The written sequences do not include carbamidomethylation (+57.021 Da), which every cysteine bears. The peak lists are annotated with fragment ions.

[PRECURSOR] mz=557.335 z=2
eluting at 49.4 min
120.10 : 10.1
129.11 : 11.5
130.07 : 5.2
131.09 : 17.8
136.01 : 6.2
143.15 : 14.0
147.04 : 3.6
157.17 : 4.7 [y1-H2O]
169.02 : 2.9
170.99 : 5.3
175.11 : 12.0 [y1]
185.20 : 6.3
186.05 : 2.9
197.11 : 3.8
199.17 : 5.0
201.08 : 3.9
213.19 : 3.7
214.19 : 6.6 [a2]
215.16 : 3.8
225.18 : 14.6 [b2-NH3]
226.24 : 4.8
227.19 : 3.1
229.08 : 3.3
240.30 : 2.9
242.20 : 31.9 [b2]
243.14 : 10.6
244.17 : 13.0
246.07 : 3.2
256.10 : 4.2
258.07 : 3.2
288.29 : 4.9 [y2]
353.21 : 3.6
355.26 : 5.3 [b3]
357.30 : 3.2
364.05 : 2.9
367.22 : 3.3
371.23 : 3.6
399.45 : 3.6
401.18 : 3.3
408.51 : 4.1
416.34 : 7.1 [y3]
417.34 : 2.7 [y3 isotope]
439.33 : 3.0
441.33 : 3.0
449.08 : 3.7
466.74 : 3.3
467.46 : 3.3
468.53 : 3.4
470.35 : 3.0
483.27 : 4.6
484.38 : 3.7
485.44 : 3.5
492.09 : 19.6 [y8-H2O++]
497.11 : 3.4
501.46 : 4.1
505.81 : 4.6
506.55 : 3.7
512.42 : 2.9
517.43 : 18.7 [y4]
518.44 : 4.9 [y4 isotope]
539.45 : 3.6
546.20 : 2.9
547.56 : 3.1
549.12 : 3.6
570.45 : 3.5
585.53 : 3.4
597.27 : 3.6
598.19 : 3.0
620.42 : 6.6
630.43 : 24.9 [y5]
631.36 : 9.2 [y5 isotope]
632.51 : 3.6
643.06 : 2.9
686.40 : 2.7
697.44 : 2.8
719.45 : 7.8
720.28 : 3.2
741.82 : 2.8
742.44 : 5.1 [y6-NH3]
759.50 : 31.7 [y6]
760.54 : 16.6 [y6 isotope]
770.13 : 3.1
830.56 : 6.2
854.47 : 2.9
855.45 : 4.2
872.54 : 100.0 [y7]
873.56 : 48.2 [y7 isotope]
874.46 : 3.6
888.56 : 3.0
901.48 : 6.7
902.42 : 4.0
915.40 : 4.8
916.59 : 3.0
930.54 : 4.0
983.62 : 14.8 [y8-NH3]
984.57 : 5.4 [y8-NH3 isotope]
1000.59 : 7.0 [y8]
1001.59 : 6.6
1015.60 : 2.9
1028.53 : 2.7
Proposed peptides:
1) IQLELTQLR | 99%
Matched intensity: 53%
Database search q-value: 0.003

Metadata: organism=Exaiptasia diaphana. Recorded for this sample: material: host tissue fraction (symbionts removed). For digestion, trypsin was used. Instrument used: Orbitrap Fusion Lumos. Fragmentation used: HCD. Fragments were measured at unit resolution, so match them within 0.5 m/z.